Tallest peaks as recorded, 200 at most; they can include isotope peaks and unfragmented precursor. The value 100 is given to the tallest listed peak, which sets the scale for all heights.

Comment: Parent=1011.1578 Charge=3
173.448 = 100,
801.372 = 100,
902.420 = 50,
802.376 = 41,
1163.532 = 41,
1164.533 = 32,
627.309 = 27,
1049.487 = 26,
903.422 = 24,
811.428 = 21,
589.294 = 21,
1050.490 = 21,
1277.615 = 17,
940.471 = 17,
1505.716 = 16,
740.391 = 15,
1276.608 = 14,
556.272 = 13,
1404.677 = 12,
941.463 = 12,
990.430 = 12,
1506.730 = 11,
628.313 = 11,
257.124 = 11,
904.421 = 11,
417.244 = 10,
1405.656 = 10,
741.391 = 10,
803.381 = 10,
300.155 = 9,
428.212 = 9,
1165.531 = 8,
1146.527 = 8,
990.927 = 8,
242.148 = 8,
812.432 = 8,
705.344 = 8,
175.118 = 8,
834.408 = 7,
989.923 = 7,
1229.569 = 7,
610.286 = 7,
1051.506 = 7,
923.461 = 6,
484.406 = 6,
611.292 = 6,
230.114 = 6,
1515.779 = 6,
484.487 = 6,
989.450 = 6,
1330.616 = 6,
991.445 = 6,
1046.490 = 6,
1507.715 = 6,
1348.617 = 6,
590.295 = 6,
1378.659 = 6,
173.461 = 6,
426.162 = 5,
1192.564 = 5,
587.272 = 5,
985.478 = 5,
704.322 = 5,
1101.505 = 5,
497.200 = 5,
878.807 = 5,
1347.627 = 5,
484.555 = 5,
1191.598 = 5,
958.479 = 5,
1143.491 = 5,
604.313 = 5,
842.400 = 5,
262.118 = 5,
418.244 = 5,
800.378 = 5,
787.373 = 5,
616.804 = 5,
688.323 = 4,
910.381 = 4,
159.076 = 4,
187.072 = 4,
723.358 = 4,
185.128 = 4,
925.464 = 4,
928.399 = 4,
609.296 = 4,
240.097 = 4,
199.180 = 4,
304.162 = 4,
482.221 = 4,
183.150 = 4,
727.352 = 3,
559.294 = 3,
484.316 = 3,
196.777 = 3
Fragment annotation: a2+ = 159.08, y1+ = 175.12, internal AI = 185.13, b2+ = 187.07, internal TGA = 230.11, internal IQ = 242.15, internal QQ = 257.12, internal NF = 262.12, b3+ = 300.16, y2+ = 304.16, y3+ = 417.24, y3+ 13C = 418.24, b4+ = 428.21, b5+ = 556.27, y5+ = 589.29, y5+ 13C = 590.30, b6-H2O+ = 609.30, b6-NH3+ = 610.29, b6+ = 627.31, b6+ 13C = 628.31, y6+ = 704.32, b7-NH3+ = 723.36, b7+ = 740.39, b7+ 13C = 741.39, y7+ = 801.37, y7+ 13C = 802.38, y7+ 13C2 = 803.38, b8+ = 811.43, b8+ 13C = 812.43, y8+ = 902.42, y8+ 13C = 903.42, y8+ 13C2 = 904.42, b9+ = 940.47, y20++ = 1046.49, y9+ = 1049.49, y9+ 13C = 1050.49, y22++ = 1146.53, y10+ = 1163.53, y10+ 13C = 1164.53, y10+ 13C2 = 1165.53, y11+ = 1276.61, y11+ 13C = 1277.62, y12-NH3+ = 1330.62, y13+ = 1404.68, y14+ = 1505.72, y14+ 13C = 1506.73
Candidate: DAIQQALAESQNTGVTGALNFTPDGDIER, secure
Mods: none
Formula: C127H203N37O49
Calculated monoisotopic mass: 3030.4530 Da
Precursor error: -0.5 ppm
Share of listed intensity explained: 65%
Bonds covered: 20 of 28
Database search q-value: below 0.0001
Taxon: Enterocloster hominis
Order not fixed by the main ion series: D1-A2, S10-V15, G17-A18, G25-D26

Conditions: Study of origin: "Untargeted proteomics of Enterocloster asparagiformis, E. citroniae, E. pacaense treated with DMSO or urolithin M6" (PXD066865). Study of urolithin metabolism by gut Enterocloster species. Cultures of E. asparagiformis, E. citroniae and E. pacaense were treated with urolithin M6 or DMSO vehicle, and untargeted proteomics was used to find proteins induced by the urolithin, leading to a 10-hydroxy urolithin dehydroxylase operon (uxd). Conditions of this sample: material: cell lysate; treatment: vehicle (DMSO); time: 4 h. Digestion was done with trypsin. The mass spectrometer was Orbitrap Fusion.